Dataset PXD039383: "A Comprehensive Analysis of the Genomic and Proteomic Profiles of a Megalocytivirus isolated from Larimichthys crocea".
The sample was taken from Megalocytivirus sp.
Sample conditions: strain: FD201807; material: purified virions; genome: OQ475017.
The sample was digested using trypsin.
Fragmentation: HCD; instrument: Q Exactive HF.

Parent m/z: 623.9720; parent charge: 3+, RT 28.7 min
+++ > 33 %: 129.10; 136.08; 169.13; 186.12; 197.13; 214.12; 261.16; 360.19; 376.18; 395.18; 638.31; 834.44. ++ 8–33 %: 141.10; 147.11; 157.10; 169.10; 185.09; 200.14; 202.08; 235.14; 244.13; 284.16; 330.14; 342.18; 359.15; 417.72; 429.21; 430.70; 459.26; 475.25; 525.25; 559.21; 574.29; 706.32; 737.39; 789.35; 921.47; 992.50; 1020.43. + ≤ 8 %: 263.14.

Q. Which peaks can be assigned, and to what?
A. {"y1-H2O": 129.10, "Y immonium": 136.08, "y1": 147.11, "int. SP-CO": 157.10, "int. PV-CO": 169.13, "int. SP": 185.09, "a2": 186.12, "int. PV": 197.13, "int. SN": 202.08, "b2": 214.12, "int. VY-CO": 235.14, "y2-NH3": 244.13, "y2": 261.16, "int. VY": 263.14, "int. SPV": 284.16, "int. QSN": 330.14, "b3": 342.18, "y3-NH3": 359.15, "int. PVY": 360.19, "y3": 376.18, "y7²⁺": 417.72, "b4": 429.21, "int. PVYV": 459.26, "y4": 475.25, "b5-H2O": 525.25, "y11-NH3²⁺": 574.29, "y5": 638.31, "b6": 706.32, "y6": 737.39, "b7-H2O": 789.35, "y7": 834.44, "y8": 921.47, "y9": 992.50}

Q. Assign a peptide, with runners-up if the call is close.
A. NVQSNYTAASPVYVN[Deamidated]NK
How sure: 0.95
Close rivals: n/a

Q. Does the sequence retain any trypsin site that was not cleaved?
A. No.

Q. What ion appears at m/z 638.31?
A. The peak at m/z 638.31 is y5: the last 5 residues (YVNNK), charge 1+.

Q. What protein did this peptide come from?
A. Major capsid protein (A0A4P8GCU1), residues 307 to 323 (not unique: other genes encoding it, 6).

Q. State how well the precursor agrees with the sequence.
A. Computed m/z 623.9708, giving +2.0 ppm error.